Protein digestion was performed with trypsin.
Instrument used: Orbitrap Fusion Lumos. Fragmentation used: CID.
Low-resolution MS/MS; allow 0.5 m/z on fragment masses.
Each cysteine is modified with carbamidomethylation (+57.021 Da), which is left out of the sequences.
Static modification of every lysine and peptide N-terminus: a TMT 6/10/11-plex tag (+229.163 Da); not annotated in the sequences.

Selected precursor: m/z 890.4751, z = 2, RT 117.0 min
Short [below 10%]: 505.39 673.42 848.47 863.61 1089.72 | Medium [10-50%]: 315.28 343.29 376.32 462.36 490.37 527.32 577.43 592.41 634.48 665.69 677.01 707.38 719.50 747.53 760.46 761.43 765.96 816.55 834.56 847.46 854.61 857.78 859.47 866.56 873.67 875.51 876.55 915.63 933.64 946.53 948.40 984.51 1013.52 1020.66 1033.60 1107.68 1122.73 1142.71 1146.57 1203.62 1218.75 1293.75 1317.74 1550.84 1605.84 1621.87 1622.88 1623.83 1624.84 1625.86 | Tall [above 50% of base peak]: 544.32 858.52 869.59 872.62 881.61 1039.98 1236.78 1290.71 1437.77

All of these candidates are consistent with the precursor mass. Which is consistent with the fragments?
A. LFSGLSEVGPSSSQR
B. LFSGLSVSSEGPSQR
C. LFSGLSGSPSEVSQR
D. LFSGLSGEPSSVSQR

B = LFSGLSVSSEGPSQR. Number of matched b and y ions: 14 for A, 23 for B, 14 for C and 16 for D.

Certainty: 99%
Annotated peaks: a1 315.28; b1 343.29; a2 462.36; b2 490.37; y5-NH3 527.32; y5 544.32; b3 577.43; b4 634.48; y6 673.42; a5 or y14++ 719.50; b5 747.53; y7 760.46; y7 13C 761.43; b6-H2O 816.55; b6 834.56; y8 847.46; y8 13C 848.47; precursor-H2O++ 881.61; b7-H2O 915.63; b7 933.64; y9 946.53; b8 1020.66; y10 1033.60; b9-H2O 1089.72; b9 1107.68; y11 1146.57; y12 1203.62; b10-H2O 1218.75; b10 1236.78; y13 1290.71; b11 1293.75; y14 1437.77; b14 1605.84